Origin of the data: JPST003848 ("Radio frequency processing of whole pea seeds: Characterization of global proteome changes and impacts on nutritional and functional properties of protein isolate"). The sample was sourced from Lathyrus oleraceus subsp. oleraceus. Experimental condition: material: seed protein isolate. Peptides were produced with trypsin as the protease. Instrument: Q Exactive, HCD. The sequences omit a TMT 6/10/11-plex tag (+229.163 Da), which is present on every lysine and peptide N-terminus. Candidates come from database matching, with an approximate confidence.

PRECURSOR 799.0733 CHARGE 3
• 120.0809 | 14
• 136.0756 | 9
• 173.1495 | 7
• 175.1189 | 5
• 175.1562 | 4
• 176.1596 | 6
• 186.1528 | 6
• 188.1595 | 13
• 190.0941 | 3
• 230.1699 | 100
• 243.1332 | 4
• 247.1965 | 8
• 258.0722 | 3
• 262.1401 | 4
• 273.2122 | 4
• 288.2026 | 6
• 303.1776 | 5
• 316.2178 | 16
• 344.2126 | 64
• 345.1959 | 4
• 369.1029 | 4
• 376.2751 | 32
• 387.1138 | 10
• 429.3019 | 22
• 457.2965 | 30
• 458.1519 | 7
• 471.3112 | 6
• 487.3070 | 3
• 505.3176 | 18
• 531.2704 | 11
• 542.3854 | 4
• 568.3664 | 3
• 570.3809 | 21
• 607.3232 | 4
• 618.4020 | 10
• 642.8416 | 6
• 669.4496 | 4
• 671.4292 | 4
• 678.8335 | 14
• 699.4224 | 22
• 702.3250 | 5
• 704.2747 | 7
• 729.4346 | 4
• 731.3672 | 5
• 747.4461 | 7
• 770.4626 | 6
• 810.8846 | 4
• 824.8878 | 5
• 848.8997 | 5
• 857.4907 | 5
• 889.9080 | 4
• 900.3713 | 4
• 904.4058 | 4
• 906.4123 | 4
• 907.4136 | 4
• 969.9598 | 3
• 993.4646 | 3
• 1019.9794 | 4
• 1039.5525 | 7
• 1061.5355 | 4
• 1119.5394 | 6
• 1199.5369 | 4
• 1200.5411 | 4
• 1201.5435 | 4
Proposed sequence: NILEASFNTDYEEIEK, carrying a sodium ion in place of a proton (+21.982 Da) at an undetermined site
Probability: 90%
Annotated peaks: 120.0809 -> immonium F, 136.0756 -> immonium Y, 230.1699 -> tag ion, 243.1332 -> LE internal, 316.2178 -> a1, 344.2126 -> b1, 376.2751 -> y1, 429.3019 -> a2, 457.2965 -> b2, 487.3070 -> y2-H2O, 505.3176 -> y2, 542.3854 -> a3, 570.3809 -> b3, 618.4020 -> y3, 671.4292 -> a4, 699.4224 -> b4, 729.4346 -> y4-H2O, 747.4461 -> y4, 770.4626 -> b5, 848.8997 -> y12++, 857.4907 -> b6, 904.4058 -> y13-H2O++, 969.9598 -> y14++, 1039.5525 -> y6